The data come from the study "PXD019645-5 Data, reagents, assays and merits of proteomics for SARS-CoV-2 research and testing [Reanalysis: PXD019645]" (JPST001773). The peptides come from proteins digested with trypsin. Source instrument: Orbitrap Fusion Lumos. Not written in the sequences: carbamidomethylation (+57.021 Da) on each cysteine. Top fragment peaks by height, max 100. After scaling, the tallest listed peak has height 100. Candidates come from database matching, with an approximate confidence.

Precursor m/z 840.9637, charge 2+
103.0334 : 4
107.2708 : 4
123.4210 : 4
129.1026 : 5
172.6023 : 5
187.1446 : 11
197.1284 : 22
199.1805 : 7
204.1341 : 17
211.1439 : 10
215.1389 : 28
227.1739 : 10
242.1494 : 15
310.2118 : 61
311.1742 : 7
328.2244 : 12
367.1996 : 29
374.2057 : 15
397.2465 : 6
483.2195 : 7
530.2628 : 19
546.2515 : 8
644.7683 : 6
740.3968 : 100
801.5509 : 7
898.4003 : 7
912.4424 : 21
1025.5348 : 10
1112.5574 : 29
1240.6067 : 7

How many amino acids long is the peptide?
15 amino acid residues.

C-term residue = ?
Lysine, i.e. K.

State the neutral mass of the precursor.
1679.913 Da, the result of (m/z minus 1.00728) times 2.

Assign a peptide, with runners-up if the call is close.
LTILQSLGDPLYYGK - 99%

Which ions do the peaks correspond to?
129.1026  y1-H2O
187.1446  a2
197.1284  b2-H2O
199.1805  IL-CO internal
204.1341  y2
211.1439  PL internal
215.1389  b2
227.1739  IL internal
242.1494  LQ internal
310.2118  b3-H2O
328.2244  b3
367.1996  y3
374.2057  PLY internal
530.2628  y4
740.3968  y6
912.4424  y8
1025.5348  y9
1112.5574  y10
1240.6067  y11

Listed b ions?
b2 and b3.

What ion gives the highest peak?
The peak at m/z 740.3968 comes from y6, that is, the last 6 residues (PLYYGK), charge 1+.